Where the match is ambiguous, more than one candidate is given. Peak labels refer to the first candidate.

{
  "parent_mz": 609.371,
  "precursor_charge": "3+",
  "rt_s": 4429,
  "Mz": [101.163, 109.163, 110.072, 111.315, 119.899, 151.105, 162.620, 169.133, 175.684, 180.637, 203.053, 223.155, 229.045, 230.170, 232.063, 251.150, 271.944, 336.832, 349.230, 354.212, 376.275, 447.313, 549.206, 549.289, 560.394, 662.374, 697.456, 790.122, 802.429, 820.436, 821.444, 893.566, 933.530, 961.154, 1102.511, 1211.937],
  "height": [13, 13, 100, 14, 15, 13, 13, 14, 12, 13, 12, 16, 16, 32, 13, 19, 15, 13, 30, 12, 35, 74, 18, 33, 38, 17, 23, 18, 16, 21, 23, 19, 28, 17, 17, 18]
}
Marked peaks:
y1 +K(+229.16)	376.275
y2 +A	447.313
y3 +L	560.394
y4 +H	697.456
y4++	349.230
y6 +PV	893.566
b3 +(+229.16)-SMT	549.289
b4 +L	662.374
b6 +TG	820.436
b7 +L	933.530
b6-H2O	802.429
int HL-CO	223.155
int HL	251.150
imm. H	110.072
cleaved tag	230.170
Suggested sequence: (+229.16)-SMTLTGLPVHLAK(+229.16), probability 99%
Modifications: a TMT 6/10/11-plex tag on the N-terminus and a TMT 6/10/11-plex tag on K13
Intensity explained: 62%
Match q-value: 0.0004
Source protein: E3 ubiquitin-protein ligase (DTX3L, G1U0X0)
Location: 599-611
Species: Oryctolagus cuniculus
Order taken from the database: S1-T3, T5-G6, P8-V9

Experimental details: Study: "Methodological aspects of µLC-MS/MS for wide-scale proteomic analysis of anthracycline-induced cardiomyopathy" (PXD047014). Source species: Oryctolagus cuniculus. The sample: strain: New Zealand White; material: left ventricular myocardium; tmt channels: daunorubicin-treated and saline control, 3 animals each. Proteolytic enzyme: trypsin. How were the spectra acquired? On Q Exactive, using HCD.